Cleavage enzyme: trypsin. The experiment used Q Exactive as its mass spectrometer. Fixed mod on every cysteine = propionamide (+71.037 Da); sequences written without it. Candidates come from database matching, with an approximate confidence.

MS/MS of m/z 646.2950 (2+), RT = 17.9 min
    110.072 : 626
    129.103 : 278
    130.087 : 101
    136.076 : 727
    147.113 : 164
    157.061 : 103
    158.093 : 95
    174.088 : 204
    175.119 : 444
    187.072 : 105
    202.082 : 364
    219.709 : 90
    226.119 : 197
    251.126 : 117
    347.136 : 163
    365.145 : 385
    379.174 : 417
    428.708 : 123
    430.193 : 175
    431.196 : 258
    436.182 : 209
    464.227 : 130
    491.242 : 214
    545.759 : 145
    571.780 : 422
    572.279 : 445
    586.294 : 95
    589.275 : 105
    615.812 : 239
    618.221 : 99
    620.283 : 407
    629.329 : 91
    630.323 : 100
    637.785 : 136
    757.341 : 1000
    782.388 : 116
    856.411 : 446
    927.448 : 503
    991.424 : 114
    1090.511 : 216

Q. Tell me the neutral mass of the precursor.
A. Neutral mass: 1290.575 Da; formula: (m/z − 1.00728) × 2.

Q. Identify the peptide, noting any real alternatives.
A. NSYAVHEQMGR
Probability: 99%
Lower-ranked matches: none in contention

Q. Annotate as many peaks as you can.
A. [(110.072, "immonium H"), (136.076, "immonium Y"), (158.093, "y1-NH3"), (174.088, "a2"), (175.119, "y1"), (202.082, "b2"), (347.136, "b3-H2O"), (365.145, "b3"), (379.174, "y6++"), (428.708, "y7++"), (436.182, "b4"), (464.227, "y8++"), (491.242, "y4"), (545.759, "y9++"), (589.275, "y10++"), (620.283, "y5"), (637.785, "precursor-NH3++"), (757.341, "y6"), (856.411, "y7"), (927.448, "y8"), (1090.511, "y9")]

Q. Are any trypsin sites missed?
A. The peptide contains none.

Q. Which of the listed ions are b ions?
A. b2, b3 and b4.